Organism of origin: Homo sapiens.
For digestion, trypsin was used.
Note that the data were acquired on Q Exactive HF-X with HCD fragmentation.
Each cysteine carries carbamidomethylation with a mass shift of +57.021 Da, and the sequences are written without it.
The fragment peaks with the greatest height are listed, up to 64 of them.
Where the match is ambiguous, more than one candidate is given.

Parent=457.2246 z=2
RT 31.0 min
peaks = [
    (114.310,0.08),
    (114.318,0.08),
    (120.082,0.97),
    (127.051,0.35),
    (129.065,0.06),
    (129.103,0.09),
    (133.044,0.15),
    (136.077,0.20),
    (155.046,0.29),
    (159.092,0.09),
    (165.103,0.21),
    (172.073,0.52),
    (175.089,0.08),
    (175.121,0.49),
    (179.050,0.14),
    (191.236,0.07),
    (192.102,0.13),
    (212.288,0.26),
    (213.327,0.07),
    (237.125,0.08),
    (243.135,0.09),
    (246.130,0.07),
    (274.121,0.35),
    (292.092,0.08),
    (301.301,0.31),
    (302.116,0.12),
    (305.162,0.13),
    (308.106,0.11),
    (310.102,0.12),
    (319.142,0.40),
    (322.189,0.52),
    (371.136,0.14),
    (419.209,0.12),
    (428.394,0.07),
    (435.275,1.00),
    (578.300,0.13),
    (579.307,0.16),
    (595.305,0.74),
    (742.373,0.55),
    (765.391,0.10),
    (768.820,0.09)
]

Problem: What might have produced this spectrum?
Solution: GNFCLFR 98%

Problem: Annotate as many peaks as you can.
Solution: 120.082 is imm F; 133.044 is imm C(cam); 155.046 is b2-NH3; 172.073 is b2; 175.121 is y1; 302.116 is b3-NH3; 305.162 is y2-NH3; 308.106 is internal-FC; 319.142 is b3; 322.189 is y2; 435.275 is y3; 595.305 is y4; 742.373 is y5

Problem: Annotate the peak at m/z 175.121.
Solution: For m/z 175.121, the assignment is y1: the last residue (R), charge 1+.

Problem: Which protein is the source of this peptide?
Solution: Serotransferrin (TF, P02787), residues 636 to 642.